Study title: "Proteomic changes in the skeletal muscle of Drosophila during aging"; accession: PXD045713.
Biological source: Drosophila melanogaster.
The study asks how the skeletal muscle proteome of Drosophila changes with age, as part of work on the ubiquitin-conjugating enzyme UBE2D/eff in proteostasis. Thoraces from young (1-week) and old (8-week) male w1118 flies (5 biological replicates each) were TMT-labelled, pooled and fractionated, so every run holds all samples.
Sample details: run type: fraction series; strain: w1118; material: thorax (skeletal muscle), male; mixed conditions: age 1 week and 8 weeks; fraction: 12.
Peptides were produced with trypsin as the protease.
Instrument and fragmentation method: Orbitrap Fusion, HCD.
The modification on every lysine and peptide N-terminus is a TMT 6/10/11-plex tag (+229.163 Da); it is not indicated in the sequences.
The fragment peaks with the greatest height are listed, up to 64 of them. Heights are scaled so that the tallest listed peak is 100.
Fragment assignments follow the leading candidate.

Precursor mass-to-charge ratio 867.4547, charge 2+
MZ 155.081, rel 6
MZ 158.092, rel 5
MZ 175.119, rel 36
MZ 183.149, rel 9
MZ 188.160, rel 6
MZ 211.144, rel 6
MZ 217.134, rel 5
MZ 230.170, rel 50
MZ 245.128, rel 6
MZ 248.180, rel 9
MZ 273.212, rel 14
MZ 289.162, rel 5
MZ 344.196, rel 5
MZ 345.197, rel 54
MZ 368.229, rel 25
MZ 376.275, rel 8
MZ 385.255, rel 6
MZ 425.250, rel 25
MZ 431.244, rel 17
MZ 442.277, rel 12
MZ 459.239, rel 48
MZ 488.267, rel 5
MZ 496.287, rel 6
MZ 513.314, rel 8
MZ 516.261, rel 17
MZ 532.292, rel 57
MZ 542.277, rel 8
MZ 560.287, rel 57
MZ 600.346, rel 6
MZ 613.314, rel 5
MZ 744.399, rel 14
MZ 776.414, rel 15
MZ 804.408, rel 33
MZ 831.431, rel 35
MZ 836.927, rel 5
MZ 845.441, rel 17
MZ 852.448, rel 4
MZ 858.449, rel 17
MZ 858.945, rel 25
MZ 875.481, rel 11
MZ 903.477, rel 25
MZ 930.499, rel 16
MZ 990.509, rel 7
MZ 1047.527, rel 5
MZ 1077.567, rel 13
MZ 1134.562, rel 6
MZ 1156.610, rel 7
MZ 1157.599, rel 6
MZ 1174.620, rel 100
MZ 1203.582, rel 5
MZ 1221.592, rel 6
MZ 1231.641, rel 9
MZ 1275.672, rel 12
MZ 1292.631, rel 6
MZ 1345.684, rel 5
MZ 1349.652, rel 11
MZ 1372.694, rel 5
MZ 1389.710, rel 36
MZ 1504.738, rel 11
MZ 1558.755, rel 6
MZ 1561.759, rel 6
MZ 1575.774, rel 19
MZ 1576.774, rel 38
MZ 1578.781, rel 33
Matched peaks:
y12+: 1174.620
b3+: 560.287
a3+: 532.292
b1+: 345.197
whole tag: 230.170
b2+: 459.239
y1+: 175.119
y14+: 1389.710
y9+: 831.431
b5+: 804.408
y4-NH3+: 425.250
parent-NH3++: 858.945
b6+: 903.477
y3-NH3+: 368.229
parent-H2O++: 858.449
a2+: 431.244
y10+: 930.499
a5+: 776.414
y8+: 744.399
y11+: 1077.567
y13+: 1275.672
y4+: 442.277
a6+: 875.481
b12+: 1349.652
internal-PI-CO: 183.149
b3-H2O+: 542.277
y5+: 513.314
b7+: 990.509
y12-H2O+: 1156.610
internal-PF: 245.128
y3+: 385.255
b10+: 1221.592
internal-PI: 211.144
y6+: 600.346
y5-NH3+: 496.287
b9+: 1134.562
internal-GP: 155.081
y12-NH3+: 1157.599
b11+: 1292.631
y14-NH3+: 1372.694
y1-NH3+: 158.092
y7++: 344.196
b10-H2O+: 1203.582
b8+: 1047.527
internal-PF-CO: 217.134
Proposed peptide: DNTPFVSGSSAGPIR (prob. 0.99)
Modified residues: only the fixed ones
Calculated monoisotopic mass: 1732.8947 Da
Intensity explained: 80%
Bond coverage: 13 of 14
Protein's organism: Drosophila melanogaster
Measured neutral mass: 1732.895 Da
Order not fixed by the main ion series: P13-I14